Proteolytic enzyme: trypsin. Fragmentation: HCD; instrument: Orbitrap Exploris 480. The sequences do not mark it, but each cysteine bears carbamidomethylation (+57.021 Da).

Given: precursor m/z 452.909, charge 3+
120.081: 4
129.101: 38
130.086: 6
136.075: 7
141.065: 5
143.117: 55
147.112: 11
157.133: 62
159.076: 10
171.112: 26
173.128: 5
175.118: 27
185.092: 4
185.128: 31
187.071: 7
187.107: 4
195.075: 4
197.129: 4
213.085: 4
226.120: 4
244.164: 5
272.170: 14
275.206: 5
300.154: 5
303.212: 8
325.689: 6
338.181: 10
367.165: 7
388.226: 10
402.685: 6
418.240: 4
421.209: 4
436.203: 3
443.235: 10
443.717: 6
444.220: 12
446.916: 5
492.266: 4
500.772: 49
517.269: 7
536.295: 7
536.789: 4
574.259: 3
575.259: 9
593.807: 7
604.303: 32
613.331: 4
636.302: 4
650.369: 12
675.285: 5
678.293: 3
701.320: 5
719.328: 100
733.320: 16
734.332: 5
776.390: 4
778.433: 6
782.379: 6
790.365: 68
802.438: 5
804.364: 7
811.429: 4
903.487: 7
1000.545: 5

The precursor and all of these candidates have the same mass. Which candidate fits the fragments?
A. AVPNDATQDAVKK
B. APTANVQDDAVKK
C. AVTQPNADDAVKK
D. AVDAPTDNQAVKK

Choose D, AVDAPTDNQAVKK. Matches among the b and y ions: 4 for A, 3 for B, 5 for C and 9 for D.

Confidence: near certain
Ion assignments: 129.101 is y1-H2O, 130.086 is y1-NH3, 143.117 is a2, 147.112 is y1, 171.112 is b2, 275.206 is y2, 500.772 is y9++, 536.295 is y10++, 593.807 is y11++, 802.438 is y7, 903.487 is y8, 1000.545 is y9